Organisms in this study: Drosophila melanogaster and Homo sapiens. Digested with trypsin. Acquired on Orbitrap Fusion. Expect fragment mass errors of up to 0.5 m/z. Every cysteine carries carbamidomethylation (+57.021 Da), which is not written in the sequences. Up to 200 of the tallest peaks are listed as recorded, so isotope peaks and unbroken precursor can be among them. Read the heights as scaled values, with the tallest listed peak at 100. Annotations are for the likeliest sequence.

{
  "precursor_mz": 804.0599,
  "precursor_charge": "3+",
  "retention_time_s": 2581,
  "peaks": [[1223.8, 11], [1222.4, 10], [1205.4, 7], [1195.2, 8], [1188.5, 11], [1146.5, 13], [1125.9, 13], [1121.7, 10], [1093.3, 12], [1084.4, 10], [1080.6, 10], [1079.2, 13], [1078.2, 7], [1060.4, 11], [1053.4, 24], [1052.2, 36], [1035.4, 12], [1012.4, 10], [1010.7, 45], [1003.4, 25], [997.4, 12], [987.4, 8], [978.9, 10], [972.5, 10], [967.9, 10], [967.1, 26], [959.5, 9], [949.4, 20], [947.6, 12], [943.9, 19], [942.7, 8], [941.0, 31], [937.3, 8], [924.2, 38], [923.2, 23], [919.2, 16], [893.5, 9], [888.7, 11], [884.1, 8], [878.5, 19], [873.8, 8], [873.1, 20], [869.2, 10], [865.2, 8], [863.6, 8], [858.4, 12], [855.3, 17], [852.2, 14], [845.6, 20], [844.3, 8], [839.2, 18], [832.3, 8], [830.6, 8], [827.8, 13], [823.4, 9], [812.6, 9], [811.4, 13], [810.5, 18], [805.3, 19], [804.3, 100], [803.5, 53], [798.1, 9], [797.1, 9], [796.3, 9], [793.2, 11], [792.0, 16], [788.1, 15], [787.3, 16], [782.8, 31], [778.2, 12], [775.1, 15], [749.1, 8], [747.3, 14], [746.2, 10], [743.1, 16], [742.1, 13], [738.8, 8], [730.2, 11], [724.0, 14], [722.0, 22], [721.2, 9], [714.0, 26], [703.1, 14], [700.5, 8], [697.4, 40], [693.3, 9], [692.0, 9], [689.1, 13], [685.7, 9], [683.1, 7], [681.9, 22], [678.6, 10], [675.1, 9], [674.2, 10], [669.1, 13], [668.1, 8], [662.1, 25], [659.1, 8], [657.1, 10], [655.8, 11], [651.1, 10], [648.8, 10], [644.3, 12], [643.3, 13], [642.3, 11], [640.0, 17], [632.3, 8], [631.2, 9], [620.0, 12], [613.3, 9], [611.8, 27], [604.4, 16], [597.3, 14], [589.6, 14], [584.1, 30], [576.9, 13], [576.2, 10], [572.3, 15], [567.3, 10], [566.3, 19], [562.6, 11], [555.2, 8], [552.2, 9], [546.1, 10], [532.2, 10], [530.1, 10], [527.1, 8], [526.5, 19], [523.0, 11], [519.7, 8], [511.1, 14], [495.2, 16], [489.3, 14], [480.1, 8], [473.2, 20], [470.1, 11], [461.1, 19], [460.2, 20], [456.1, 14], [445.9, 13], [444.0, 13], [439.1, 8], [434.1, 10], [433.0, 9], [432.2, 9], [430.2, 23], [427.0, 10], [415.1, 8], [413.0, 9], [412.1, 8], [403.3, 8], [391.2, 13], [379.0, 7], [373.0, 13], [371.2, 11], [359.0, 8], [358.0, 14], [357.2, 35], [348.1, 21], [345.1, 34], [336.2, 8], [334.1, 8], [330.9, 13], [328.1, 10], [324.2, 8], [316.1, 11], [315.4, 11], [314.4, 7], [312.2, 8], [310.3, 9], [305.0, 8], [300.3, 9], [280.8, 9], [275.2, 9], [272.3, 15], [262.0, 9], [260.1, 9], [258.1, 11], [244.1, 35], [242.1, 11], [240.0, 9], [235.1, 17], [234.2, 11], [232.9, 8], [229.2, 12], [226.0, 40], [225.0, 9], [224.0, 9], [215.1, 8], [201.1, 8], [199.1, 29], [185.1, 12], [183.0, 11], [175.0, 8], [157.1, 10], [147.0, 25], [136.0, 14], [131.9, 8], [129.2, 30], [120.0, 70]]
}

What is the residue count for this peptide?
The peptide has 22 residues.

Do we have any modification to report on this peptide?
Modifications to report: none.

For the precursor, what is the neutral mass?
Using (m/z − 1.00728) × 3, the mass is 2409.158 Da.

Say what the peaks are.
m/z 120.0: immonium F
m/z 1010.7: y19++
m/z 226.0: b2-H2O
m/z 924.2: y8
m/z 1052.2: y9
m/z 244.1: b2
m/z 611.8: y11++
m/z 714.0: y13++
m/z 967.1: y18++
m/z 147.0: y1
m/z 1053.4: y9 isotope
m/z 430.2: y4
m/z 923.2: y17++
m/z 873.1: y16++
m/z 787.3: y14++
m/z 391.2: b3
m/z 1188.5: b11
m/z 260.1: y2
m/z 844.3: y15++

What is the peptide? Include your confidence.
1. ENFSSTGNFGFGIQEHIDLGIK: secure, 99%